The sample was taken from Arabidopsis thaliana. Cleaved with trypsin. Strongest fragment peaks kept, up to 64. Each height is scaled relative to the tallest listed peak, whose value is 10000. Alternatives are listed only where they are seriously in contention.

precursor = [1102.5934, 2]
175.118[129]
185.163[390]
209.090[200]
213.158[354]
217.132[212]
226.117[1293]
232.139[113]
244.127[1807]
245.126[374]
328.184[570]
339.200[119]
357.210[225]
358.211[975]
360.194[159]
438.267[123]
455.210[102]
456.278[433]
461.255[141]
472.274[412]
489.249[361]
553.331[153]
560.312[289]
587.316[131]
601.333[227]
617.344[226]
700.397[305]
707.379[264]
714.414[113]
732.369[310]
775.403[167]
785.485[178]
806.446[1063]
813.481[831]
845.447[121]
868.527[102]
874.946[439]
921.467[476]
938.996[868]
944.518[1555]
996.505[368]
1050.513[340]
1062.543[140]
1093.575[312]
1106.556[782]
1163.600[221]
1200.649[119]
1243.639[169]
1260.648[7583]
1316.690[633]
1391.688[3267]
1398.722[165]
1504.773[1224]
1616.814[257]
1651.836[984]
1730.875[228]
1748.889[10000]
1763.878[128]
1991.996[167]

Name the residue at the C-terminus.
R, that is, arginine.

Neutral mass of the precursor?
By the relation M = (m/z − 1.00728) × 2, M is 2203.172 Da.

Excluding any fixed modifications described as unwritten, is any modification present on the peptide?
No modification to report.

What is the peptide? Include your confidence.
VLDKPFLMPIEDVFSIQGR
Confidence: 99%

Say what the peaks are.
ion	m/z
y(1) +R	175.118
y(2) +G	232.139
y(3) +Q	360.194
y(5) +SI	560.312
y(6) +F	707.379
y(7) +V	806.446
y(8) +D	921.467
y(9) +E	1050.513
y(10) +I	1163.600
y(11) +P	1260.648
y(12) +M	1391.688
y(13) +L	1504.773
y(14) +F	1651.836
y(15) +P	1748.889
y(15)^2	874.946
y(16)^2 +K	938.996
y(17) +D	1991.996
y(17)^2	996.505
b(2) +VL	213.158
b(3) +D	328.184
b(4) +K	456.278
b(5) +P	553.331
b(6) +F	700.397
b(7) +L	813.481
b(8) +M	944.518
b(12)	1398.722
y(15)-H2O	1730.875
b(4)-H2O	438.267
a(2)	185.163
a(7)	785.485
parent-H2O^2	1093.575
internal PF-CO	217.132
internal DK	244.127
internal PF	245.126
internal LDK	357.210
internal PFL	358.211
internal PIED	455.210
internal PFLM	489.249

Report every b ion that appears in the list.
b2, b3, b4, b5, b6, b7, b8 and b12.

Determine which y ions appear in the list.
y1, y2, y3, y5, y6, y7, y8, y9, y10, y11, y12, y13, y14, y15, y16 and y17.